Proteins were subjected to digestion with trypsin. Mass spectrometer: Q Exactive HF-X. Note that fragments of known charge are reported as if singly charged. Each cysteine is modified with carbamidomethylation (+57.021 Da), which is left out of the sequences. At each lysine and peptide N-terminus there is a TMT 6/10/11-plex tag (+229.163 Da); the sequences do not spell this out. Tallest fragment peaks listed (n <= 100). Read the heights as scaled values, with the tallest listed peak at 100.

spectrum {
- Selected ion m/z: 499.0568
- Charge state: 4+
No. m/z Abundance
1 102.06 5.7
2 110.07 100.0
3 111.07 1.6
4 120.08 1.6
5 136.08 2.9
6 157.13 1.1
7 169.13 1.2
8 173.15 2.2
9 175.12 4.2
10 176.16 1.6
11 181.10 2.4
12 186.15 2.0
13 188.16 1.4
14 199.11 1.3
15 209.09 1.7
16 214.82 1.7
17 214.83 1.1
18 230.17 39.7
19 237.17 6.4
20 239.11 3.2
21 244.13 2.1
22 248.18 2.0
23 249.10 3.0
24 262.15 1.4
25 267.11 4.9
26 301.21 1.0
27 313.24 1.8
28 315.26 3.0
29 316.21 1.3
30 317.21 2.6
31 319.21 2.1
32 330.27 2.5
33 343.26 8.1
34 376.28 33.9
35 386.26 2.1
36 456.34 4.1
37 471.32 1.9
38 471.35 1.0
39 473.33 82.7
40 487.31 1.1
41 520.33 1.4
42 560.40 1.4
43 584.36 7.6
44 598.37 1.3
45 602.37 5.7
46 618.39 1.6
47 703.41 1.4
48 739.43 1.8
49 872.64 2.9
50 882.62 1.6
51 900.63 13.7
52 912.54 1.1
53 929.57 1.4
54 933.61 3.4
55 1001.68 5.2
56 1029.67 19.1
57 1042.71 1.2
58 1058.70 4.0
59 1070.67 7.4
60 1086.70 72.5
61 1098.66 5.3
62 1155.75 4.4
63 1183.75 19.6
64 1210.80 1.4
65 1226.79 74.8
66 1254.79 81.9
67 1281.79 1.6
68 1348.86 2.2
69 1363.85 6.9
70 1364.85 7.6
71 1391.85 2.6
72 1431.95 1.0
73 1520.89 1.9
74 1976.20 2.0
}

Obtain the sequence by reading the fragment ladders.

Precursor record: m/z 499.0568 | charge 4+ | neutral mass 1992.198 Da.

y-ion ladder, read starting at the C-terminus, from H2O plus a proton (19.018):
y1 376.28: +357.26 = K(+229.16)
y2 473.33: +97.05 = P
y3 602.37: +129.04 = E
y4 739.43: +137.06 = H
Mass difference, last y ion to MH+: 1253.78 = a gap of unknown composition

Here is the b series, read from the N-terminus and starting from a proton (1.007):
b1 343.26: +342.25 = L/I with the terminal +229.16
b2 456.34: +113.08 = L/I
b4 900.63: +444.29 = a gap, perhaps K(+229.16) + S
b5 1029.67: +129.04 = E
b6 1086.70: +57.03 = G
b7 1183.75: +97.05 = P
b8 1254.79: +71.04 = A
b9 1391.85: +137.06 = H
b10 1520.89: +129.04 = E
Subtract the last b ion from the whole peptide (MH+, less water): 454.30 = a gap, perhaps K(+229.16) + P

Sequence with mass gaps: LL[444.29]EGPAHEPK. L stands for leucine or isoleucine, which have the same mass.

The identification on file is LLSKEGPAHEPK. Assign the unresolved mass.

444.29 Da is SK(tmt), whose residues add up to 444.290.
Calculated mass 1992.198 Da; observed 1992.198 Da.

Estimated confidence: very high
Identified fragments: E immonium (102.06) | H immonium (110.07) | intact tag (230.17) | y2^2 (237.17) | internal HE-CO (239.11) | internal HE-H2O (249.10) | internal HE (267.11) | a1 (315.26) | b1 (343.26) | y1 (376.28) | b2 (456.34) | y2 (473.33) | internal KE (487.31) | y3-H2O (584.36) | y3 (602.37) | y4 (739.43) | a4 (872.64) | b4-H2O (882.62) | b4 (900.63) | a5 (1001.68) | b5 (1029.67) | a6 (1058.70) | b6 (1086.70) | a7 (1155.75) | b7 (1183.75) | a8 (1226.79) | b8 (1254.79) | a9 (1363.85) | a9+i (1364.85) | b9 (1391.85) | b10 (1520.89)